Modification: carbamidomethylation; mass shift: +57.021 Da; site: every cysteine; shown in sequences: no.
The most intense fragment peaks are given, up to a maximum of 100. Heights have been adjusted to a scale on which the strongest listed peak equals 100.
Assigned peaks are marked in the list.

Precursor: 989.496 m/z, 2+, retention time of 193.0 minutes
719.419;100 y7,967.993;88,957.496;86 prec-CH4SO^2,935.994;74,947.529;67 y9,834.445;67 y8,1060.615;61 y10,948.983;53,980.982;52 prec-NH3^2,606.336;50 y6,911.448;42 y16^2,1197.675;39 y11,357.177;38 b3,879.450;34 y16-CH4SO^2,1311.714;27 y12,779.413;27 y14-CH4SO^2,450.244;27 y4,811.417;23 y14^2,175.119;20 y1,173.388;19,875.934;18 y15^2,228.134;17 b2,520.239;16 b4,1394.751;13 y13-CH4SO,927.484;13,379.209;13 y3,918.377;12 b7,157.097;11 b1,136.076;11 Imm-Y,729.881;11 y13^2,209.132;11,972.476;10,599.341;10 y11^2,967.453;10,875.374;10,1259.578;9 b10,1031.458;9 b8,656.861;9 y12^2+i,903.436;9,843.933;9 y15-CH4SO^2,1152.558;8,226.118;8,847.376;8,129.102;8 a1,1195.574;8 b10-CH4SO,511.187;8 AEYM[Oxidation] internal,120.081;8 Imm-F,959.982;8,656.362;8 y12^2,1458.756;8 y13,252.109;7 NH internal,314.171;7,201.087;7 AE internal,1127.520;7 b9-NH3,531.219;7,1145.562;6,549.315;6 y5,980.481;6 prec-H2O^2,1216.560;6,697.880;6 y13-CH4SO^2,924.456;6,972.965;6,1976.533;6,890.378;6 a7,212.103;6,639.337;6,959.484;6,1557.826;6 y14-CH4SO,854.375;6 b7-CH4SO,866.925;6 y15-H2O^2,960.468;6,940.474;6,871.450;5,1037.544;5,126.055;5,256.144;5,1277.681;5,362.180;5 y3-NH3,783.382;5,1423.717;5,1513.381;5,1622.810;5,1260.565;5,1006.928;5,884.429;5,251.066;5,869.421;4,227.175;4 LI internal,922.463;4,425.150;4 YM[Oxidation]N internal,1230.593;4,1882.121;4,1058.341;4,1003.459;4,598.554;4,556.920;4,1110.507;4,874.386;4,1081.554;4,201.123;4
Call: [Carbamyl]-IAEYM[Oxidation]NHLIDIGVAGFR
Certainty: 0.90
Molecular formula: C88H136N24O26S
Backbone bonds with an ion: 15 of 16
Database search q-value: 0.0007
Order not shown by the fragments: G15-F16

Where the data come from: Recorded for this sample: organism: human gut microbiota; material: fecal microbes (stool). Protease for the digest: trypsin. Instrument = Orbitrap Fusion; fragmentation = HCD.